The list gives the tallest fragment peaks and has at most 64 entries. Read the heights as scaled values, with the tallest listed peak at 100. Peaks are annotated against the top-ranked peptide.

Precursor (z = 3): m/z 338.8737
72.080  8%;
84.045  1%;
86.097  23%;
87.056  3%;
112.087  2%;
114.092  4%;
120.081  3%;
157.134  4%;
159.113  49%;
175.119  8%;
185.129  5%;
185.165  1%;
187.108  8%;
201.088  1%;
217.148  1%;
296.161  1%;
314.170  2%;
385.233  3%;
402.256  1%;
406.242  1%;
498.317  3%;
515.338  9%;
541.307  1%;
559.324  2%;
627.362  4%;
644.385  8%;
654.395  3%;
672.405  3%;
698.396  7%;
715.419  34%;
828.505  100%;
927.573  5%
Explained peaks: y1 175.12; y3 402.26; y4 515.34; y5 644.39; y6 715.42; y7 828.51; y8 927.57; b2 187.11; y3-NH3 385.23; y4-NH3 498.32; y5-NH3 627.36; y6-NH3 698.40; y7-NH3++ 406.24; a2 159.11; int(IA-CO) 157.13; int(IA) 185.13; int(AE) 201.09; int(IAE-H2O) 296.16; int(IAE) 314.17; V immonium 72.08; E-H2O immonium 84.05; L/I immonium 86.10; R-NH3 immonium 112.09
Assignment: SVIAEIARR
Match probability: 99%
Mods: none; Mass error: +1.1 ppm; Share of listed intensity explained: 93%; Cleavages seen: 7 of 8; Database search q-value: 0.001; Protein match: Protein SLX4IP (SLX4IP, Q5VYV7); Position in protein: 196-204; Observed mass: 1013.599 Da; Stretches of unproven order: A7-R8

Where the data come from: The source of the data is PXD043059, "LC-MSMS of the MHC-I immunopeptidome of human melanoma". Sample species: Homo sapiens. Enzyme field: none; sample not digested. Note that the instrument was orbitrap.